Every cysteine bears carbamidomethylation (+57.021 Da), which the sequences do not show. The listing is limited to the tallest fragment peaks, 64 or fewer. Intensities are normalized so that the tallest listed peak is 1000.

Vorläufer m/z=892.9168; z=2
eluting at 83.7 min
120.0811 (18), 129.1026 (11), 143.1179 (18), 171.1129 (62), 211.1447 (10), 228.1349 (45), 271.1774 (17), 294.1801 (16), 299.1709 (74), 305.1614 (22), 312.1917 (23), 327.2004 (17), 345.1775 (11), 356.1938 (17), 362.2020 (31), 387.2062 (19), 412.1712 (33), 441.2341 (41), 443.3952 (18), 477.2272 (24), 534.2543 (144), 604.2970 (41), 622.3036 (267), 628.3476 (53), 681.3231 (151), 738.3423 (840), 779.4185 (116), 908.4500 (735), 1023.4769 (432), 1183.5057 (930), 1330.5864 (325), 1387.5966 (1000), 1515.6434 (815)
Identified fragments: 120.0811 (immonium F), 129.1026 (y1-18), 143.1179 (a2), 171.1129 (b2), 228.1349 (int. AVG), 299.1709 (int. AVGA), 327.2004 (b4), 345.1775 (y3-17), 362.2020 (y3), 477.2272 (y4), 534.2543 (y5), 681.3231 (y6), 738.3423 (y7), 908.4500 (y9), 1023.4769 (y10), 1183.5057 (y11), 1330.5864 (y12), 1387.5966 (y13), 1515.6434 (y15)
Possible sequences: {"VAVGAGFCDGLGFGDNTK": "99%"}
PTMs: only the fixed ones
Calculated mass: 1783.8199 Da
Error: -0.5 ppm
Explained intensity: 89%
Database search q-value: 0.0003
Species: Homo sapiens
Observed mass: 1783.819 Da
Stretches of unproven order: V1-A2, G10-L11, N16-K18

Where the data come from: Sample species: Homo sapiens. The sample: clinical group: ovarian cancer metastasis; extract: ECM enrichment, urea solubilization, trypsin digest. The proteins were cleaved with trypsin. Tandem mass spectra were obtained on Q Exactive.